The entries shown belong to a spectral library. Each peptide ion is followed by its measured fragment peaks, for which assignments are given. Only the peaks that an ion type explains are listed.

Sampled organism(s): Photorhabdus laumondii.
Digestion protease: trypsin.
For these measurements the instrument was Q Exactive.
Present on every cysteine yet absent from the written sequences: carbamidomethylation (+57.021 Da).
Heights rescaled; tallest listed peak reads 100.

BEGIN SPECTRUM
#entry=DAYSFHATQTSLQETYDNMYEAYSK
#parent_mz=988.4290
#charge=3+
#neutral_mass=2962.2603
1680.755   7.2 <b15>, 1662.754   8.4 <b15-H2O>, 1641.672   18.4 <y13>, 1624.652   23.7 <y13-NH3>, 1579.707   19.1 <b14>
1513.618   58.3 <y12>, 1496.601   22.1 <y12-NH3>, 1495.603   20.2 <y12-H2O>, 1450.664   28.8 <b13>, 1384.575   86.6 <y11>
1367.553   9.3 <y11-NH3>, 1322.604   46.7 <b12>, 1304.593   56.2 <b12-H2O>, 1294.620   9.9 <a12>, 1283.527   86.1 <y10>
1266.507   8.2 <y10-NH3>, 1209.520   56.5 <b11>, 1191.508   70.1 <b11-H2O>, 1120.462   100.0 <y9>, 1104.468   28.1 <b10-H2O>
1102.463   14.0 <b19(2+)>, 1005.436   58.6 <y8>, 1003.426   19.4 <b9-H2O>, 893.381   38.3 <b8>, 891.389   29.0 <y7>
831.874   7.7 <b15-H2O(2+)>, 812.833   15.8 <y13-NH3(2+)>, 812.333   14.0 <y13-H2O(2+)>, 792.332   34.7 <b7>, 790.354   25.8 <b14(2+)>
764.337   7.1 <a7>, 760.352   66.7 <y6>, 721.290   27.6 <b6>, 693.297   9.4 <a6>, 652.800   15.3 <b12-H2O(2+)>
605.267   7.2 <b11(2+)>, 597.289   45.9 <y5>, 596.257   37.5 <b11-H2O(2+)>, 579.280   7.9 <y5-H2O>, 561.747   11.3 <b10(2+)>
552.741   14.7 <b10-H2O(2+)>, 502.217   9.9 <b9-H2O(2+)>, 468.246   61.6 <y4>, 397.208   50.8 <y3>, 393.140   7.8 <internal-YDN>
371.194   8.3 <internal-LQE>, 364.151   9.8 <internal-YEA>, 359.156   12.1 <internal-QET>, 350.135   14.6 <b3>, 341.146   17.4 <internal-QET-H2O>
329.182   7.2 <internal-SLQ>, 293.113   7.8 <internal-YE>, 265.118   8.5 <internal-TY>, 258.109   35.9 <internal-QE>, 242.150   24.6 <internal-LQ>
240.098   8.9 <internal-QE-H2O>, 237.123   16.1 <internal-TY-CO>, 234.145   72.0 <y2>, 230.114   12.0 <internal-TQ>, 216.134   7.8 <y2-H2O>
END SPECTRUM
Estimated confidence: 99%

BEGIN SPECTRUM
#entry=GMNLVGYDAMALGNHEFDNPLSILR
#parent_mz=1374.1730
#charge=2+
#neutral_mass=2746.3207
2332.139   11.7 <y21>, 2233.068   57.5 <y20>, 2216.062   6.7 <y20-NH3>, 2176.058   9.7 <y19>, 2049.897   9.6 <b19>
2013.005   27.7 <y18>, 1995.979   4.7 <y18-NH3>, 1935.847   20.2 <b18>, 1897.965   33.2 <y17>, 1826.925   26.1 <y16>
1820.822   4.9 <b17>, 1695.887   49.9 <y15>, 1678.864   5.4 <y15-NH3>, 1673.742   10.0 <b16>, 1624.850   44.1 <y14>
1607.829   4.5 <y14-NH3>, 1544.696   8.3 <b15>, 1511.762   89.5 <y13>, 1494.737   7.5 <y13-NH3>, 1454.741   18.4 <y12>
1437.709   3.9 <y12-NH3>, 1365.664   51.9 <precursor-NH3(2+)>, 1365.163   16.0 <precursor-H2O(2+)>, 1340.700   32.9 <y11>, 1280.150   8.3 <y23(2+)>
1236.579   6.7 <b12>, 1223.616   12.4 <y22(2+)+i>, 1223.128   6.9 <y22(2+)>, 1203.639   29.1 <y10>, 1166.575   15.5 <y21(2+)>
1123.491   9.5 <b11>, 1117.041   34.4 <y20(2+)>, 1108.529   7.5 <y20-NH3(2+)>, 1106.473   5.8 <b11-NH3>, 1105.490   4.1 <b11-H2O>
1088.529   12.1 <y19(2+)>, 1074.599   27.9 <y9>, 1052.455   6.7 <b10>, 1035.436   5.5 <b10-NH3>, 1034.446   3.5 <b10-H2O>
1007.001   9.6 <y18(2+)>, 949.485   21.8 <y17(2+)>, 927.531   16.1 <y8>, 921.413   10.9 <b9>, 913.969   5.6 <y16(2+)>
904.391   6.7 <b9-NH3>, 903.407   5.9 <b9-H2O>, 850.377   6.4 <b8>, 848.447   6.6 <y15(2+)>, 812.499   100.0 <y7>
795.478   4.5 <y7-NH3>, 735.350   8.1 <b7>, 718.326   6.8 <b7-NH3>, 707.354   3.6 <a7>, 698.457   41.0 <y6>
572.287   6.7 <b6>, 555.260   5.1 <b6-NH3>, 515.266   20.0 <b5>, 498.238   10.9 <b5-NH3>, 488.323   16.8 <y4>
487.274   10.1 <a5>, 435.188   3.7 <internal-VGYD>, 416.197   52.1 <b4>, 401.288   10.5 <y3>, 388.202   27.0 <a4>
384.223   4.8 <internal-NLVG>, 327.203   3.9 <internal-NLV>, 303.112   60.1 <b3>, 288.203   18.7 <y2>, 246.091   3.9 <internal-MN>
228.135   7.5 <internal-NL>, 200.140   6.7 <internal-NL-CO>, 189.070   6.1 <b2>
END SPECTRUM
Estimated confidence: 99%

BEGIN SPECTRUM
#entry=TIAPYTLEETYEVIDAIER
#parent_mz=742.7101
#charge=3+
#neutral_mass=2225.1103
1680.837   3.6 <y14>, 1579.797   3.6 <y13>, 1466.701   7.8 <y12>, 1411.668   3.9 <b12>, 1337.665   8.8 <y11>
1320.634   3.2 <y11-NH3>, 1319.658   3.4 <y11-H2O>, 1208.616   14.1 <y10>, 1119.559   5.6 <b10>, 1107.572   26.0 <y9>
1101.547   12.1 <b10-H2O>, 1018.511   5.9 <b9>, 1000.500   5.1 <b9-H2O>, 962.464   3.1 <y16-NH3(2+)>, 944.506   64.4 <y8>
926.497   6.8 <y8-H2O>, 890.480   3.1 <b8+i>, 889.465   7.2 <b8>, 871.459   5.5 <b8-H2O>, 815.464   67.5 <y7>
760.431   5.2 <b7>, 733.338   12.1 <internal-PYTLEE>, 716.395   100.0 <y6>, 647.342   6.0 <b6>, 629.331   6.7 <b6-H2O>
603.311   88.3 <y5>, 586.285   6.9 <y5-NH3>, 546.293   6.8 <b5>, 528.281   4.9 <b5-H2O>, 488.284   53.8 <y4>
475.257   4.7 <internal-PYTL>, 473.221   3.1 <internal-TLEE>, 433.208   3.8 <internal-APYT>, 417.247   16.0 <y3>, 394.161   4.8 <internal-ETY>
362.172   14.8 <internal-PYT>, 344.158   12.1 <internal-PYT-H2O>, 304.162   13.6 <y2>, 300.156   5.6 <internal-IDA>, 293.113   15.3 <internal-YE>
287.135   3.9 <y2-NH3>, 286.177   18.8 <b3>, 265.119   10.8 <internal-YT>, 261.124   7.4 <internal-PY>, 259.092   3.5 <internal-EE>
243.133   5.3 <internal-LE>, 237.124   8.9 <internal-YT-CO>, 233.129   8.0 <internal-PY-CO>, 231.098   3.2 <internal-ET>, 229.118   7.6 <internal-EV>
215.140   66.5 <b2>, 213.161   3.4 <internal-VI>, 213.088   3.9 <internal-ET-H2O>, 201.124   7.6 <internal-EV-CO>, 187.145   95.5 <a2>
185.165   7.2 <internal-VI-CO>, 175.119   21.7 <y1>, 169.098   4.0 <internal-AP>
END SPECTRUM
Estimated confidence: 99%

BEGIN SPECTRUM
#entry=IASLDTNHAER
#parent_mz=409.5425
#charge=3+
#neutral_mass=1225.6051
1042.496   1.1 <y9>, 955.459   3.1 <y8>, 842.376   23.3 <y7>, 825.348   2.2 <y7-NH3>, 824.373   1.8 <y7-H2O>
727.349   11.7 <y6>, 710.327   1.1 <y6-NH3>, 626.301   7.6 <y5>, 557.268   14.8 <y10(2+)>, 548.263   6.0 <y10-H2O(2+)>
521.750   18.1 <y9(2+)>, 513.239   4.8 <y9-NH3(2+)>, 512.743   3.9 <y9-H2O(2+)>, 512.259   7.8 <y4>, 478.233   10.9 <y8(2+)>
469.723   2.1 <y8-NH3(2+)>, 469.229   2.5 <y8-H2O(2+)>, 421.692   14.0 <y7(2+)>, 413.181   2.4 <y7-NH3(2+)>, 412.685   2.3 <y7-H2O(2+)>
375.199   7.6 <y3>, 364.178   6.7 <y6(2+)>, 355.665   2.4 <y6-NH3(2+)>, 355.174   1.2 <y6-H2O(2+)>, 316.150   2.6 <internal-SLD>
313.653   2.0 <y5(2+)>, 304.161   3.4 <y2>, 256.634   2.1 <y4(2+)>, 254.150   4.0 <b3-H2O>, 229.117   1.7 <internal-LD>
217.083   1.8 <internal-DT>, 201.124   7.6 <internal-SL>, 185.129   13.1 <b2>, 183.113   1.2 <internal-SL-H2O>, 175.119   9.8 <y1>
173.129   25.7 <internal-SL-CO>, 159.077   5.1 <internal-AS>, 157.134   20.9 <a2>, 131.082   3.2 <internal-AS-CO>, 110.072   14.2 <immonium H>
102.056   2.0 <immonium E>, 88.040   2.1 <immonium D>, 87.056   1.4 <immonium N>, 86.097   100.0 <immonium L/I>
END SPECTRUM
Estimated confidence: 99%

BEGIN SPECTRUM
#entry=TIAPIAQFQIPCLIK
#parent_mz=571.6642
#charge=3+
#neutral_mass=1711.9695
1217.668   7.6 <y10>, 1146.627   3.0 <y9>, 1129.607   3.3 <y9-NH3>, 1018.576   16.6 <y8>, 871.510   12.0 <y7>
854.484   9.6 <y7-NH3>, 842.482   3.1 <b8>, 743.449   27.0 <y6>, 714.406   2.7 <y12(2+)>, 695.413   8.2 <b7>
685.365   8.5 <internal-PIAQFQ>, 630.365   100.0 <y5>, 567.352   7.8 <b6>, 557.309   4.0 <internal-PIAQF>, 549.340   4.1 <b6-H2O>
533.312   6.6 <y4>, 496.313   10.9 <b5>, 484.260   16.2 <internal-IPCL>, 410.241   14.7 <internal-PIAQ>, 383.230   8.0 <b4>
373.282   5.6 <y3>, 371.175   26.1 <internal-IPC>, 365.219   3.6 <b4-H2O>, 353.219   8.0 <internal-APIA>, 315.686   12.0 <y5(2+)>
286.176   11.7 <b3>, 282.182   19.3 <internal-IAP>, 276.135   13.0 <internal-QF>, 260.197   5.5 <y2>, 258.091   11.3 <internal-PC>
242.151   2.8 <internal-QI>, 215.139   37.9 <b2>, 211.144   13.5 <internal-PI>, 200.104   9.9 <internal-AQ>, 197.129   4.1 <b2-H2O>
187.144   91.9 <y3(2+)>, 183.149   19.1 <internal-PI-CO>, 169.097   12.6 <internal-AP>, 147.113   14.8 <y1>, 141.102   5.6 <internal-AP-CO>
130.087   7.4 <y1-NH3>, 129.103   8.6 <y1-H2O>, 120.081   63.9 <immonium F>
END SPECTRUM
Estimated confidence: 99%